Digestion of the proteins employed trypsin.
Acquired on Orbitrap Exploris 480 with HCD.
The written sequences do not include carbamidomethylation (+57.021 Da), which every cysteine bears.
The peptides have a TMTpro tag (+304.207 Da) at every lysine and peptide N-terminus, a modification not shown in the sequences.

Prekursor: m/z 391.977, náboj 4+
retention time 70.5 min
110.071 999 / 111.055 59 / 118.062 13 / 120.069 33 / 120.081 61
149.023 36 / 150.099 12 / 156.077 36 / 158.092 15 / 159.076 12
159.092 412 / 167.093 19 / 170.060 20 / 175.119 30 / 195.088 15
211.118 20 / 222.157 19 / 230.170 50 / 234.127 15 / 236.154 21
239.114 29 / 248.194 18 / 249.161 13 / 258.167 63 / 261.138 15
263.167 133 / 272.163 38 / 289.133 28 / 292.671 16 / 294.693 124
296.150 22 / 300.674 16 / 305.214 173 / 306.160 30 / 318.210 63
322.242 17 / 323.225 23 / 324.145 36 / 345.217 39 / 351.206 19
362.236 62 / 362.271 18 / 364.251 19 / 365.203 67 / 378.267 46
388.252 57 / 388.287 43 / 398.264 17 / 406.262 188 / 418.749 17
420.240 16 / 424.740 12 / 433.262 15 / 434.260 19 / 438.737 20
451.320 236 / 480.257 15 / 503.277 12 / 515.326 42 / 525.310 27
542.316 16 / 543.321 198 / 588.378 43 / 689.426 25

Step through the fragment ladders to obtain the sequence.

The precursor ion (m/z 391.977, charge 4+) has a neutral mass of 1563.879 Da.

y series, read from the C-terminus, starting from water plus a proton (19.018):
y1 451.320: +432.302 = K(+304.21)
y2 588.378: +137.058 = H
y3 689.426: +101.048 = T
Difference between MH+ and the last y ion: 875.46 = a stretch that the mass alone does not identify

The b series is read from the N-terminus and starts from a proton (1.007):
b1 406.262: +405.255 = T with the terminal +304.21
b2 543.321: +137.059 = H

Between the cleavages of b 543.321 and y 689.426, by the precursor mass: 333.15 = a gap that fits F + W (order open)

So far the sequence reads TH<333.15>THK, with masses in place of the unread parts.

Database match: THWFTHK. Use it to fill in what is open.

Gap 333.15 -> WF (333.148)
The peptide's calculated mass is 1563.881 Da.

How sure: 99%
Annotated peaks: y1 +K at 451.320; y2 +H at 588.378; y2(2+) at 294.693; y3 +T at 689.426; y3(2+) at 345.217; y4(2+) +F at 418.749; b1 +T at 406.262; b2 +H at 543.321; b2(2+) at 272.163; b3(2+) +W at 365.203; b4(2+) +F at 438.737; y5-NH3(2+) at 503.277; b2-H2O at 525.310; b5-H2O(2+) at 480.257; a1 at 378.267; a2 at 515.326; internal-TH-CO at 211.118; internal-TH at 239.114; internal-HW-CO at 296.150; internal-HW at 324.145; immonium H at 110.071; immonium F at 120.081; immonium W at 159.092; whole tag at 305.214